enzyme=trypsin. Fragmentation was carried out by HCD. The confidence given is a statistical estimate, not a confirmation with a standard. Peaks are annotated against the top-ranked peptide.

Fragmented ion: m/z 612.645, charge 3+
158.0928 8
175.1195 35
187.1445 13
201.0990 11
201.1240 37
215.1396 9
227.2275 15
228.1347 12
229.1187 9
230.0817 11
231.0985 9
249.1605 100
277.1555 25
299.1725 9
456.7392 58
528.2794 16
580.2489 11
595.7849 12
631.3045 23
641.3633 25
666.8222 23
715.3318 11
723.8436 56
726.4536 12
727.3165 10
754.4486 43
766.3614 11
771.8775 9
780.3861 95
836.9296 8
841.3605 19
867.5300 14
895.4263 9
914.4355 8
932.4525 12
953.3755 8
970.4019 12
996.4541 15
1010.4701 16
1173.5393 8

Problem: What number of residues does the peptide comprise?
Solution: It contains 15 residues.

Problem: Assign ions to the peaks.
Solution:
158.09 → y1-NH3
175.12 → y1
228.13 → int(LN)
249.16 → a2
277.16 → b2
299.17 → int(LNA)
456.74 → y7++
595.78 → y9++
631.30 → y10++
666.82 → y11++
715.33 → y12-NH3++
723.84 → y12++
771.88 → y13-NH3++
780.39 → y13++
836.93 → y14++
1010.47 → y8-NH3
1173.54 → y9-NH3

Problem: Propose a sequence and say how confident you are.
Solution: YILNAAYDTGFRFER
Match confidence: 99%
Next best: nothing close

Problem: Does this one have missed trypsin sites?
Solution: missed=1; after R12.

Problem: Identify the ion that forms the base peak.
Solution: m/z 249.1605 represents a2, namely the first 2 residues (YI), charge 1+, minus CO.

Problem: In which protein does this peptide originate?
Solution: Vitellogenin 4 precursor (vtg4, A0A8M1NAN4), residues 1277 to 1291.

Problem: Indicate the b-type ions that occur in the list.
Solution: b2.